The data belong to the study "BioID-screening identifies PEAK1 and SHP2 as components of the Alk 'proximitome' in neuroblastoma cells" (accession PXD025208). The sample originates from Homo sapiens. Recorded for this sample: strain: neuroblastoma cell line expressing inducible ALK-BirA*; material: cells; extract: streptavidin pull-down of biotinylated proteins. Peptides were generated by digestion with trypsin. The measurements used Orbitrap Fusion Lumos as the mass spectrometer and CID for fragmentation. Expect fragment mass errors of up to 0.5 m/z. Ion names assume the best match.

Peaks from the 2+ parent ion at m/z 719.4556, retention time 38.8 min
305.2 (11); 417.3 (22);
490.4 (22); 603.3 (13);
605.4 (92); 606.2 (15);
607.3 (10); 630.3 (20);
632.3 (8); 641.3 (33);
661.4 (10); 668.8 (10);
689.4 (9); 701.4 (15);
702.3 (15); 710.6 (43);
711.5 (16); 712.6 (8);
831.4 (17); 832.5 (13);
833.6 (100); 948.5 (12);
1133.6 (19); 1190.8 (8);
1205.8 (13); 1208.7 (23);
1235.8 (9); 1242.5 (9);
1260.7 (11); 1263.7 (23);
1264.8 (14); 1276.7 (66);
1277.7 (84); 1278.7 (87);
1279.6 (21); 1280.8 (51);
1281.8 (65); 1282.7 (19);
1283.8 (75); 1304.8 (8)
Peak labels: y4²⁺ at 417.3, b2 at 490.4, b3 at 605.4, b3 13C at 606.2, b4-NH3 at 701.4, parent-H2O²⁺ at 710.6, b5 at 831.4, y4 at 833.6, y5 at 948.5, a6 at 1235.8, b6 at 1263.7, b6 13C at 1264.8
Sequence: (+304.21)-GQDLLK(+304.21)R
Confidence: fair
Precursor neutral mass: 1436.897 Da